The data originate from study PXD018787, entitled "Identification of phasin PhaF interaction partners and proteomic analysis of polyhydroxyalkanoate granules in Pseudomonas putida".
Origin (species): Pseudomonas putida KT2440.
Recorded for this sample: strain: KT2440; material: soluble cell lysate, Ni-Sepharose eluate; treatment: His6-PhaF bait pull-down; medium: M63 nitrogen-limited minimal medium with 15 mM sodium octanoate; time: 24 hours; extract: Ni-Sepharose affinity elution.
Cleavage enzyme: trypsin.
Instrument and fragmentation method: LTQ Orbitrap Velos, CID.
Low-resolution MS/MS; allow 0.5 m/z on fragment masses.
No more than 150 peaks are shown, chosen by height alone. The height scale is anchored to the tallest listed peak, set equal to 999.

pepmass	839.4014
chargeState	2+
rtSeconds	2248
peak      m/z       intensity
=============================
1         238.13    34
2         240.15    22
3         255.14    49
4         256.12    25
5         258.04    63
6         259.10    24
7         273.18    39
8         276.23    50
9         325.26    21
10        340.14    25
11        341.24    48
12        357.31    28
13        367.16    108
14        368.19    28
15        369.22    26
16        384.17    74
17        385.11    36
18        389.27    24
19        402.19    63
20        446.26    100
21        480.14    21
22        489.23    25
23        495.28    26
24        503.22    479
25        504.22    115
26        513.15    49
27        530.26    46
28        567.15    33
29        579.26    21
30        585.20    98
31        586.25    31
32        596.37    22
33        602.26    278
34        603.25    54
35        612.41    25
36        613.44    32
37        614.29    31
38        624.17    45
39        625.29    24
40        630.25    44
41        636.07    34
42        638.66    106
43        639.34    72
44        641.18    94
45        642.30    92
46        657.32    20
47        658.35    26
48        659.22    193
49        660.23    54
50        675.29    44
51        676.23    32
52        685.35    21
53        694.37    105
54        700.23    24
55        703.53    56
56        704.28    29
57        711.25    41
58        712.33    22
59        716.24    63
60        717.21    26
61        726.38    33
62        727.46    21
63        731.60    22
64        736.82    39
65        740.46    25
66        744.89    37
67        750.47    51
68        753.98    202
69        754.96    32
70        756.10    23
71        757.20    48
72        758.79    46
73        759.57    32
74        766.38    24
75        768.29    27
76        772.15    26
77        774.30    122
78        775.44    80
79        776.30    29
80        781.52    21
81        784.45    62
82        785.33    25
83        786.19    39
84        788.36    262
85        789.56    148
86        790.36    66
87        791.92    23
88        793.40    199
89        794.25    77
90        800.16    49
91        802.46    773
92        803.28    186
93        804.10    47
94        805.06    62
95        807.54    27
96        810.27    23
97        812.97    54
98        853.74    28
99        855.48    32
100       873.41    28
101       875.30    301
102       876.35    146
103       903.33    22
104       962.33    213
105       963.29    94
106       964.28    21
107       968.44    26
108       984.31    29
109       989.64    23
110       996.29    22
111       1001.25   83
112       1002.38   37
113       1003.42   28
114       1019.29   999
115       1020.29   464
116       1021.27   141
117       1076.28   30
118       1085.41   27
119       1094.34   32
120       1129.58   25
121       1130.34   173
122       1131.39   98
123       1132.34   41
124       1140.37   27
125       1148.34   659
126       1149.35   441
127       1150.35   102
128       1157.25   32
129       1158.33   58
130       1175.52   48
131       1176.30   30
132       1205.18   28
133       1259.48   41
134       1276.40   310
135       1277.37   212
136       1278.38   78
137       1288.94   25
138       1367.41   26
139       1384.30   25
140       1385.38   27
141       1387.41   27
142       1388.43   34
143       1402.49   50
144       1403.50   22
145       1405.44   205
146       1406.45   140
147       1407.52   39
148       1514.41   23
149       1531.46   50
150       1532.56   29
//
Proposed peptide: [Carbamidomethyl]-NTEKEGSSWVGGIEK (fairly confident, 85%) / something else (doubtful, 15%)
PTMs: carbamidomethylation on the N-terminus
Molecular formula: C71H112N20O27
Theoretical neutral mass: 1676.8006 Da
Share of listed intensity explained: 58%
Bond coverage: 13 of 14
Taxon: Pseudomonas putida
Precursor neutral mass: 1676.788 Da
Marked peaks:
446.26: y4
503.22: y5 +G
602.26: y6 +V
788.36: y7 +W
875.30: y8 +S
962.33: y9 +S
1019.29: y10 +G
1148.34: y11 +E
1276.40: y12 +K
638.66: y12(2+)
1405.44: y13 +E
753.98: y14(2+) +T
659.22: b5
716.24: b6 +G
1076.28: b9 +SSW
1175.52: b10 +V
1402.49: b13 +GGI
1531.46: b14 +E
258.04: y2-H2O
585.20: y6-NH3
1001.25: y10-H2O
1130.34: y11-H2O
1259.48: y12-NH3
694.37: y13-H2O(2+)
513.15: b4-NH3
641.18: b5-H2O
786.19: b7-NH3
1158.33: b10-NH3
504.22: y5+i
586.25: y6-NH3+i
603.25: y6+i
660.23: b5+i
717.21: b6+i
876.35: y8+i
963.29: y9+i
1020.29: y10+i
1131.39: y11-H2O+i
1149.35: y11+i
1277.37: y12+i
1403.50: b13+i
1406.45: y13+i
1532.56: b14+i